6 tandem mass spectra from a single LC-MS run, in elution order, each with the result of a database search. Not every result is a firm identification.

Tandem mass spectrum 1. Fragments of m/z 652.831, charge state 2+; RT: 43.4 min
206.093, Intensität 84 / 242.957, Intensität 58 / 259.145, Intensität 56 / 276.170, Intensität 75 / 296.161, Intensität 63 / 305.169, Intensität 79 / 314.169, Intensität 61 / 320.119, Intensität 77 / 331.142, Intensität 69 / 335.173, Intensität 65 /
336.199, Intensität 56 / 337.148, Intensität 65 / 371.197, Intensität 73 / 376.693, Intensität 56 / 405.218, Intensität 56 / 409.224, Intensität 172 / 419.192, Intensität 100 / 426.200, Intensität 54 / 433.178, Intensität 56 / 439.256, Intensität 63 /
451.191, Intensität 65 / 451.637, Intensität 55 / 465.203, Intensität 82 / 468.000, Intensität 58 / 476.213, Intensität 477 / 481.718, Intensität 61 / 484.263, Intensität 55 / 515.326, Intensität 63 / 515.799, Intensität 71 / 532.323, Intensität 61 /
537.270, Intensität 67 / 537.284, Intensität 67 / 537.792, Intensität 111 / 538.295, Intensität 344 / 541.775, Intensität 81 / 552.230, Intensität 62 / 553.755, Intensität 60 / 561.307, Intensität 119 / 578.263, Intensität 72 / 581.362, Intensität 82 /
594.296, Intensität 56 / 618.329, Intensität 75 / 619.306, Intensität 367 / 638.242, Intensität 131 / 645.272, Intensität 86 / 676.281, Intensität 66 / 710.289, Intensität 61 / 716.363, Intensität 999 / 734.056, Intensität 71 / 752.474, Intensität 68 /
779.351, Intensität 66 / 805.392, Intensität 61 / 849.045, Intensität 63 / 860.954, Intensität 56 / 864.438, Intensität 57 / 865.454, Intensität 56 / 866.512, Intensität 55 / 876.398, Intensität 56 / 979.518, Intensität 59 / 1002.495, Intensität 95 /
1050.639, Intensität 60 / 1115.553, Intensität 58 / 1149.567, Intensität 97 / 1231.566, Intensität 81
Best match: (+57.02)-VFDGIPPPYDK
Confidence: 0.40
Other contenders: none of these, 0.60
Marked peaks: 276.170 = a2+, 419.192 = b3+, 476.213 = b4+, 619.306 = y5+, 716.363 = y6+

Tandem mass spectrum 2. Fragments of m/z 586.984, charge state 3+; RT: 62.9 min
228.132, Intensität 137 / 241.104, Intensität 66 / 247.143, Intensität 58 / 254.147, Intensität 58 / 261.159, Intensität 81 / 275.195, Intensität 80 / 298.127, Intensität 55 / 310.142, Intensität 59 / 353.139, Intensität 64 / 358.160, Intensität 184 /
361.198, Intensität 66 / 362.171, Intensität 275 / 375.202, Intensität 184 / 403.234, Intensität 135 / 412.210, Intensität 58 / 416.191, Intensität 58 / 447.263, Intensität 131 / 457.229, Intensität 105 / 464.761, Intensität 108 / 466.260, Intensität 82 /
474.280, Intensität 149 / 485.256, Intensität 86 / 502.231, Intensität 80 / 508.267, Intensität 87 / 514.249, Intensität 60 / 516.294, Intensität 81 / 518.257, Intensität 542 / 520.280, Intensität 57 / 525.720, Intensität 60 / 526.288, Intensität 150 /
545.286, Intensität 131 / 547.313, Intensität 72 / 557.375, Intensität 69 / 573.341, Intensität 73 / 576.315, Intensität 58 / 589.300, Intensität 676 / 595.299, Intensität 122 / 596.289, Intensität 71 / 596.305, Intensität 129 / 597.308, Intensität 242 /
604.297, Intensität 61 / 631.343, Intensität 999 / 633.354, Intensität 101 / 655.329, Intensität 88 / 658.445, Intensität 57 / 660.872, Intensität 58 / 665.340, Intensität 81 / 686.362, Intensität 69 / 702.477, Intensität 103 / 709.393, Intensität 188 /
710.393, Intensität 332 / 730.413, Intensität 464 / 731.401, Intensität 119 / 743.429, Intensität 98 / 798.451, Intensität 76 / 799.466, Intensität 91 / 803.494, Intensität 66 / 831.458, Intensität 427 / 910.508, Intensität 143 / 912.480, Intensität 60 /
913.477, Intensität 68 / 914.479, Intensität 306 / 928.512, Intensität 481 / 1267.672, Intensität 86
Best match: (+57.02)-AVFVDLEPTVIDEVR
Confidence: 0.75
Other contenders: none of these, 0.25
Marked peaks: 228.132 = b2+, 247.143 = int. VF, 358.160 = int. DLE, 362.171 = int. FVD, 375.202 = b3+, 403.234 = y3+, 457.229 = int. VDLE, 464.761 = y8++, 474.280 = b4+, 518.257 = y4+, 520.280 = y9-H2O++, 526.288 = int. PTVID, 589.300 = b5+, 631.343 = y5+, 655.329 = int. PTVIDE, 730.413 = y6+, 831.458 = y7+, 910.508 = y8-H2O+, 928.512 = y8+, 1267.672 = y11-H2O+

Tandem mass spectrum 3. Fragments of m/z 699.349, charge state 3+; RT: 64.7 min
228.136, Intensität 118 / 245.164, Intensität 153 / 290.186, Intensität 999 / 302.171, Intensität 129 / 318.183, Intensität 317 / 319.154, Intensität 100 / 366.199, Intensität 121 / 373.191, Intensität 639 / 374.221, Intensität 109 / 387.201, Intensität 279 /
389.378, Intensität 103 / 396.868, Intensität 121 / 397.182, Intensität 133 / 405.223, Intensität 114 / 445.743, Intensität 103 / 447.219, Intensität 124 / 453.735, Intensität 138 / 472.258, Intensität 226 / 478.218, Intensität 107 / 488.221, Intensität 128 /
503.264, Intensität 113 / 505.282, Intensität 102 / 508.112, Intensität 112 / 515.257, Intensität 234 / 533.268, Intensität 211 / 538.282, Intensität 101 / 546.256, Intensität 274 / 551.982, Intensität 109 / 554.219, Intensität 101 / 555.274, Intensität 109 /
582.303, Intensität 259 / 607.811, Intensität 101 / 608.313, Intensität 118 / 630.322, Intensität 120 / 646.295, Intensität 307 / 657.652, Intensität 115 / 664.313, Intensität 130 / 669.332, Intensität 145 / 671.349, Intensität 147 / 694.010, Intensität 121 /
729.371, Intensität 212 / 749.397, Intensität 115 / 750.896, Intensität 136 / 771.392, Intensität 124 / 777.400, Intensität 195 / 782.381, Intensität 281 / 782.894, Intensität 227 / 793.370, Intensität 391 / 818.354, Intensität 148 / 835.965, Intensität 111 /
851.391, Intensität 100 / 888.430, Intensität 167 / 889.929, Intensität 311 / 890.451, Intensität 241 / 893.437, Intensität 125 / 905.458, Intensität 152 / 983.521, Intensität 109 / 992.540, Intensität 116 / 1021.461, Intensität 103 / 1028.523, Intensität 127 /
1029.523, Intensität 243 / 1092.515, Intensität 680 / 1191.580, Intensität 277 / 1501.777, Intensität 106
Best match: (+57.02)-FLSQPFQVAEVFTGHM(+15.99)GK
Confidence: 0.70
Other contenders: none of these, 0.30
Marked peaks: 228.136 = int. QV, 290.186 = a2+, 318.183 = b2+, 387.201 = b3-H2O+, 397.182 = y7++, 447.219 = int. AEVF, 488.221 = y4+, 515.257 = b4-H2O+, 533.268 = b4+, 630.322 = b5+, 646.295 = y6+, 729.371 = y7-CH4SO+, 749.397 = a6+, 777.400 = b6+, 782.381 = y14++, 793.370 = y7+, 888.430 = b7-NH3+, 889.929 = y16++, 905.458 = b7+, 1021.461 = y9+, 1092.515 = y10+, 1191.580 = y11+

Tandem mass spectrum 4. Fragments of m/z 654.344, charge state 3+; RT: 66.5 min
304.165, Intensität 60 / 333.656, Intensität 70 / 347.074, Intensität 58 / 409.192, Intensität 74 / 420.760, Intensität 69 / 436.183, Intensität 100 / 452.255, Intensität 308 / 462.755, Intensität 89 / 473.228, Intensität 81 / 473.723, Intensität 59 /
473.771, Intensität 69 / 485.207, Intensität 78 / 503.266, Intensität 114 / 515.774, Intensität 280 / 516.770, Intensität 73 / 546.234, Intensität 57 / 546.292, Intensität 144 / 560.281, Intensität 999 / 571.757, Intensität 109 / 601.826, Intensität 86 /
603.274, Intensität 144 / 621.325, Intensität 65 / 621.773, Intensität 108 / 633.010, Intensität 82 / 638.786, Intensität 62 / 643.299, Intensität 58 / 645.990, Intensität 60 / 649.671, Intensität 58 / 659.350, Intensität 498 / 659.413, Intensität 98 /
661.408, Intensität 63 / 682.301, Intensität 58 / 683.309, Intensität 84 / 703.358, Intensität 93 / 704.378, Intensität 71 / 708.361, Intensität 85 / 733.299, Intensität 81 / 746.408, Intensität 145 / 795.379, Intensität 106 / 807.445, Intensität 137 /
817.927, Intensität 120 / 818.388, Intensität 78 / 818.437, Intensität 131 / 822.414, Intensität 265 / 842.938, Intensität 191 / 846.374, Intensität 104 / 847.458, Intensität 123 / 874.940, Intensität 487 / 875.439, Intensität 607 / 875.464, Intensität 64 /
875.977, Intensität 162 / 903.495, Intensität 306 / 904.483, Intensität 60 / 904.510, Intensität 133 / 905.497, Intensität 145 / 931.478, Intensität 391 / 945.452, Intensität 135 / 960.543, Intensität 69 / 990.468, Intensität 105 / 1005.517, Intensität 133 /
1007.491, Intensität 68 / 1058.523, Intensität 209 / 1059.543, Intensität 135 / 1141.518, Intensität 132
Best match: VLDFEH(+57.02)FLPM(+15.99)LQTVAK
Confidence: 0.25
Other contenders: VLD(+57.02)FEHFLPM(+15.99)LQTVAK, 0.05; VLDFE(+57.02)HFLPM(+15.99)LQTVAK, 0.05; none of these, 0.65
Marked peaks (best match): 452.255 = y8++, 473.228 = b7++, 621.325 = y15+++, 633.010 = prec-CH4SO+++, 659.413 = y6+, 708.361 = b11++, 842.938 = y14-CH4SO++, 874.940 = y14++, 875.439 = y14++ M+1, 903.495 = y8+, 931.478 = y15++, 945.452 = b7+, 1058.523 = b8+

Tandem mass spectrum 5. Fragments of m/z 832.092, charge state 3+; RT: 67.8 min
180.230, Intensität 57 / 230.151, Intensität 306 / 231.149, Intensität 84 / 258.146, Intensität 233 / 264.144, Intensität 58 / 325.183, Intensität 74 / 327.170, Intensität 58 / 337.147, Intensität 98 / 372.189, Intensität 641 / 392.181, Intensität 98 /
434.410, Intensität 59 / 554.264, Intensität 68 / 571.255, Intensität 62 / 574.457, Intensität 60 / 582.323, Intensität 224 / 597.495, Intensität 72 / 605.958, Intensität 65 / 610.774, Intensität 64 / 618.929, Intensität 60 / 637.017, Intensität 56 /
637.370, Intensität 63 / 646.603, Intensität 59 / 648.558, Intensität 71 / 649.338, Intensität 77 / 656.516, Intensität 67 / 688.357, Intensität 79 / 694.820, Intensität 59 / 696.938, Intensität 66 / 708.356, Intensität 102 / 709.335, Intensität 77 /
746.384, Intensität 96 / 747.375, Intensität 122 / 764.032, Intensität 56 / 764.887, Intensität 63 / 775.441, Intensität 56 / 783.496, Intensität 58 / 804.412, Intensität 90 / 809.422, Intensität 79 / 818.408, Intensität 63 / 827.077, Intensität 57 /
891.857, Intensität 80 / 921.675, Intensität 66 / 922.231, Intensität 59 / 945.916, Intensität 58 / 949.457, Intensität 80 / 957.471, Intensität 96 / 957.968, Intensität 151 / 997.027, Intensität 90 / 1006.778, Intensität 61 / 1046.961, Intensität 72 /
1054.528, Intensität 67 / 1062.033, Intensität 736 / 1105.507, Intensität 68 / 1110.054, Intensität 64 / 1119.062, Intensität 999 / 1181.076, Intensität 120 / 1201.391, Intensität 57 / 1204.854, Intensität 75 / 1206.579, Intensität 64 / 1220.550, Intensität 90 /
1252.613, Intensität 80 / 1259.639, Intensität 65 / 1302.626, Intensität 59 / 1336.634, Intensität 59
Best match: (+57.02)-SINPLGGFVHYGEVTNDFVMLK
Confidence: 0.35
Other contenders: none of these, 0.65
Marked peaks: 230.151 = a2+, 258.146 = b2+, 372.189 = b3+, 582.323 = b5+, 637.370 = y5+, 708.356 = y12++, 1062.033 = y19++, 1110.054 = y20-H2O++, 1119.062 = y20++, 1252.613 = y11+

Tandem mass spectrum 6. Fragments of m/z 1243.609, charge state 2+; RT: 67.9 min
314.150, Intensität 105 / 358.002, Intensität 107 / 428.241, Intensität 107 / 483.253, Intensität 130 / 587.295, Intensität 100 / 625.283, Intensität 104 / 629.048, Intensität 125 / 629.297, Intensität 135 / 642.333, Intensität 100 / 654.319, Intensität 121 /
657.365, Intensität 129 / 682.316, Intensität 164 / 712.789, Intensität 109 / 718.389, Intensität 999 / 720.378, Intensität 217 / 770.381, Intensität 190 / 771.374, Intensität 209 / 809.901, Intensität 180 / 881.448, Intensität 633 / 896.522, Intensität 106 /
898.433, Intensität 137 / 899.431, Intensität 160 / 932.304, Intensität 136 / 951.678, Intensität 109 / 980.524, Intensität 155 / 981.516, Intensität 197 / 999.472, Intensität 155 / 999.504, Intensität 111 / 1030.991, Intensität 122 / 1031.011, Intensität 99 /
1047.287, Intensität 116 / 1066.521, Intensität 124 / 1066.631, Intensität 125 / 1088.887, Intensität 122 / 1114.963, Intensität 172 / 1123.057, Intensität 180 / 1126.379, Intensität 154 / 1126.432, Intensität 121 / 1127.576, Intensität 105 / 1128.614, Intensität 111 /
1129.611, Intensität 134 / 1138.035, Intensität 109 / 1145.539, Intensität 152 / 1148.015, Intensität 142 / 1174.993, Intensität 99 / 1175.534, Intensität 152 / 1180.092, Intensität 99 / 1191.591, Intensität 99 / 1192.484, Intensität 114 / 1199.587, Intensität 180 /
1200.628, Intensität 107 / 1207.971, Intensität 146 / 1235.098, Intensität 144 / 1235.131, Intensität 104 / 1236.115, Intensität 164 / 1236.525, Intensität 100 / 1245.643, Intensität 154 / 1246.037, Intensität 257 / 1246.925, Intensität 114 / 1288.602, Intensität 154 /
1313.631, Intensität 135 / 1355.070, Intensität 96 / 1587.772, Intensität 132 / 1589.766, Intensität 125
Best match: AGNLASGGAAGATSLC(+57.02)FVYPLDFAR
Confidence: 0.90
Other contenders: nothing close
Explained intensity: 30%
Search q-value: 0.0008
Marked peaks: 682.316 = b9-NH3+, 718.389 = y6+, 770.381 = b10+, 881.448 = y7+, 898.433 = b12+, 980.524 = y8+, 999.472 = b13+, 1127.576 = y9+, 1199.587 = b15+, 1235.098 = prec-NH3++, 1587.772 = b18-H2O+

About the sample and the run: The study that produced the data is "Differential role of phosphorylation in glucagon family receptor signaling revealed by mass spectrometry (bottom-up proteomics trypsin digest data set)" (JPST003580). Organism(s): Homo sapiens. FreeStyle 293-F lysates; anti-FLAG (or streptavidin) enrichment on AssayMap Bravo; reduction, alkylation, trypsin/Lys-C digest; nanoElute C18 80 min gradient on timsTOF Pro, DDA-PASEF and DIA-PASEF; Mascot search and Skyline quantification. The sample: strain: FreeStyle 293-F; material: cells; treatment: vehicle (DMSO); time: 10 min. Protein digestion was performed with trypsin.